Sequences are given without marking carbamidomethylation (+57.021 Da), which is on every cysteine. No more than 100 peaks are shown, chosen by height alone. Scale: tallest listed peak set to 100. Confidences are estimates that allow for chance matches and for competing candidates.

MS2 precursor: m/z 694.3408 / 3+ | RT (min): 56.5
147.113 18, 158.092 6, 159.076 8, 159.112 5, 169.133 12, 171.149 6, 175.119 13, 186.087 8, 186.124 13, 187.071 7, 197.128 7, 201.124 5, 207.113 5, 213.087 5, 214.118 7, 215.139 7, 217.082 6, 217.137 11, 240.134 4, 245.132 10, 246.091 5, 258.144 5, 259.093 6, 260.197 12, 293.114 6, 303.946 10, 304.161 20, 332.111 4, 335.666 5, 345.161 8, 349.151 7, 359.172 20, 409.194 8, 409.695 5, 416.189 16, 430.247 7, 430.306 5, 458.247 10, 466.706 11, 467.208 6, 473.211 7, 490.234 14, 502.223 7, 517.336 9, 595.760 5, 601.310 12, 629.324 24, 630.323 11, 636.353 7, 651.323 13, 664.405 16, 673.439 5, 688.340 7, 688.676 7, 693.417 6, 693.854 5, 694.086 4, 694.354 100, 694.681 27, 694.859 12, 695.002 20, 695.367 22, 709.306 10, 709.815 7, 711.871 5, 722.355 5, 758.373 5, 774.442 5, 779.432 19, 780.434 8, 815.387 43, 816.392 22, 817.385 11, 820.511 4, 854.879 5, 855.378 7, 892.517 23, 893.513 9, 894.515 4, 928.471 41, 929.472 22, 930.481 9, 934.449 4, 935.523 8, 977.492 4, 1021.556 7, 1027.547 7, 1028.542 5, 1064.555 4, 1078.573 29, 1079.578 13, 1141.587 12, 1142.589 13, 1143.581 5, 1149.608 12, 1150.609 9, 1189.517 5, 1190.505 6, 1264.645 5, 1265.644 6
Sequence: RSGDGKSEDAGELDFSGLLK
P(correct): 0.99
Error: -3.2 ppm
Cleavages seen: 16 of 19
Protein: Myosin-binding protein C, fast-type (Mybpc2, Q5XKE0)
Residues: 166-185
Protein's organism: Mus musculus
Precursor neutral mass: 2080.001 Da
Ions assigned: 147.113 [y1], 260.197 [y2], 430.306 [y4], 517.336 [y5], 664.405 [y6], 779.432 [y7], 892.517 [y8], 1021.556 [y9], 1078.573 [y10], 1149.608 [y11], 1264.645 [y12], 416.189 [b4], 473.211 [b5], 601.310 [b6], 688.340 [b7], 817.385 [b8], 409.194 [b8^2], 466.706 [b9^2], 502.223 [b10^2], 1189.517 [b12], 709.306 [b14^2], 854.879 [b17^2], 335.666 [b7-18^2], 240.134 [int. SGL-18], 258.144 [int. SGL], 332.111 [int. SED], 409.695 [b8^2 isotope], 467.208 [b9^2 isotope], 780.434 [y7 isotope], 855.378 [b17^2 isotope], 893.513 [y8 isotope], 894.515 [y8 2nd isotope], 1079.578 [y10 isotope], 1150.609 [y11 isotope], 1265.644 [y12 isotope]
Further peaks fit a co-eluting peptide: IMNVIGEPIDER (2+), giving 175.119 [y1], 245.132 [b2], 304.161 [y2], 359.172 [b3], 458.247 [b4], 629.324 [y5], 758.373 [y6], 815.387 [y7], 928.471 [y8], 1027.547 [y9], 1141.587 [y10]

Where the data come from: The biological material was derived from Mus musculus. Digest: trypsin. The instrument in this experiment was Q Exactive HF; ions were fragmented by HCD.